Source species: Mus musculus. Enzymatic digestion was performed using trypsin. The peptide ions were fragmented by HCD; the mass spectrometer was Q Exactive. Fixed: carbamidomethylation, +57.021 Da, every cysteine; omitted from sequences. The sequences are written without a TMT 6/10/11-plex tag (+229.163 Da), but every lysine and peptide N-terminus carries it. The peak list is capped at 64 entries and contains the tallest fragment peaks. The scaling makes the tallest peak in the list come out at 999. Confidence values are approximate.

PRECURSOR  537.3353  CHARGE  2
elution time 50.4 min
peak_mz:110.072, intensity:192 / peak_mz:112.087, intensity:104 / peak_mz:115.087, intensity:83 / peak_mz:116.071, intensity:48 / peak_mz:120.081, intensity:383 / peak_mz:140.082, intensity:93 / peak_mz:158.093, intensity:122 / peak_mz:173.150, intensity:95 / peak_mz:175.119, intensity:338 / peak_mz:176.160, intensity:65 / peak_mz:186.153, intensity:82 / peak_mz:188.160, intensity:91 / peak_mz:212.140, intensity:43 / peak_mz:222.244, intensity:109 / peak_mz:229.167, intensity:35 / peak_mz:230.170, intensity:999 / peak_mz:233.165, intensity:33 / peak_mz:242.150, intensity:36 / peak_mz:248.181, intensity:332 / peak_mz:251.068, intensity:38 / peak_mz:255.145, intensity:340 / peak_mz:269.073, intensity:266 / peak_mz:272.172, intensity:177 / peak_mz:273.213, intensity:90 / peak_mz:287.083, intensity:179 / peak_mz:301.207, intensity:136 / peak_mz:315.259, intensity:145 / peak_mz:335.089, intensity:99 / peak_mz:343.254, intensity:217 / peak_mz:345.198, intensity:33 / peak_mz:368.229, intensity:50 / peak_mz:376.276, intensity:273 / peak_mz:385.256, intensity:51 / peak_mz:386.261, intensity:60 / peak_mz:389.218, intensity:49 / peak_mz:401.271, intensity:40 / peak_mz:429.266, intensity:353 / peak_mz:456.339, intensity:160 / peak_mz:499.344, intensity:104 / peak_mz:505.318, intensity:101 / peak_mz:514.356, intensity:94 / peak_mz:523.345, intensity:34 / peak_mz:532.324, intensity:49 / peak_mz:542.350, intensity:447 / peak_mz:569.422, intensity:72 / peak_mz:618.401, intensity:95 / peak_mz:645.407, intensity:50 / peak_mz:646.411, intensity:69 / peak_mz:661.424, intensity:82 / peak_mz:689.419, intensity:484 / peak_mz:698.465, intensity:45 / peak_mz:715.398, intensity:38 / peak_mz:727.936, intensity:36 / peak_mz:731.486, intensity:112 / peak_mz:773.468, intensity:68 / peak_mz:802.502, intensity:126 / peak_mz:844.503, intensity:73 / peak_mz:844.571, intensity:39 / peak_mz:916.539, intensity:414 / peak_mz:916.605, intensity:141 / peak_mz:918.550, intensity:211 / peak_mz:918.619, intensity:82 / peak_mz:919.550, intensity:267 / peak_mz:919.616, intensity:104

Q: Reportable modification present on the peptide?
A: None to report.

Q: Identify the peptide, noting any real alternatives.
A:
1. AQLFLPR (prob. 99%)

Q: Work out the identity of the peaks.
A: 175.119 y1 +R, 272.172 y2 +P, 385.256 y3 +L, 532.324 y4 +F, 645.407 y5 +L, 773.468 y6 +Q, 301.207 b1 +A, 429.266 b2 +Q, 542.350 b3 +L, 689.419 b4 +F, 802.502 b5 +L, 158.093 y1-NH3, 255.145 y2-NH3, 368.229 y3-NH3, 273.213 a1, 401.271 a2, 514.356 a3, 661.424 a4, 389.218 QLF internal, 112.087 imm(R-NH3), 120.081 imm(F), 230.170 intact tag

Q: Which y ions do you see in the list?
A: y1, y2, y3, y4, y5 and y6.

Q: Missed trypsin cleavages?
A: None were missed.

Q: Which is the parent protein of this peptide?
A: Ecto-ADP-ribosyltransferase 3 (Art3, Q8R2G4), residues 82 to 88.